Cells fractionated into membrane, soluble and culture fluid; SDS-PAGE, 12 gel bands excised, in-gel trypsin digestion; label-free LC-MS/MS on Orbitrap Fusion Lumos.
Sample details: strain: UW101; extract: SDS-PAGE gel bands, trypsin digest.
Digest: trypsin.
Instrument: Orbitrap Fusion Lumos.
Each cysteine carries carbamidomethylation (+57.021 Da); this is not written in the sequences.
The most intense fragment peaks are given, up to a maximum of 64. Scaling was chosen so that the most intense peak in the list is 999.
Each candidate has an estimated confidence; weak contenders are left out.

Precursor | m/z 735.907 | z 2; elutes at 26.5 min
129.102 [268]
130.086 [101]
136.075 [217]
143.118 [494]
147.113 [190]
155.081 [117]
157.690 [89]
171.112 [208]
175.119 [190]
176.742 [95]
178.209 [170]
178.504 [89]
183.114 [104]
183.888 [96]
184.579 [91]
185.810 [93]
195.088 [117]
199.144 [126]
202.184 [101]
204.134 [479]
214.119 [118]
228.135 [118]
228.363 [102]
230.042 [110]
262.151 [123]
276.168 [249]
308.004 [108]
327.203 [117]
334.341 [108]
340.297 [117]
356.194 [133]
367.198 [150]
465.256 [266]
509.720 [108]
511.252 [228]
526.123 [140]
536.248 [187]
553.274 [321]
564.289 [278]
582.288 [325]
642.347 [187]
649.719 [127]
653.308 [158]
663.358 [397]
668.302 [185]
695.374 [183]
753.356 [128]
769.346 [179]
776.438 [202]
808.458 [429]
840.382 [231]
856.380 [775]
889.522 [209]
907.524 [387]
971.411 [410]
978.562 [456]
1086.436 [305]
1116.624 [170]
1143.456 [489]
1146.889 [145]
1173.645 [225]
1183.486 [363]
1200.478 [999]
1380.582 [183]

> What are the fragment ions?
147.113 is y1+ | 204.134 is y2+ | 367.198 is y3+ | 511.252 is y5+ | 582.288 is y6+ | 695.374 is y7+ | 808.458 is y8+ | 907.524 is y9+ | 978.562 is y10+ | 171.112 is b2+ | 356.194 is b4+ | 564.289 is b6+ | 663.358 is b7+ | 776.438 is b8+ | 889.522 is b9+ | 129.102 is y1-H2O+ | 130.086 is y1-NH3+ | 642.347 is y13-NH3++ | 143.118 is a2+ | 136.075 is immonium Y

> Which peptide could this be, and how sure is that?
1. GIQGHAVIIAGSYGK, probability 0.99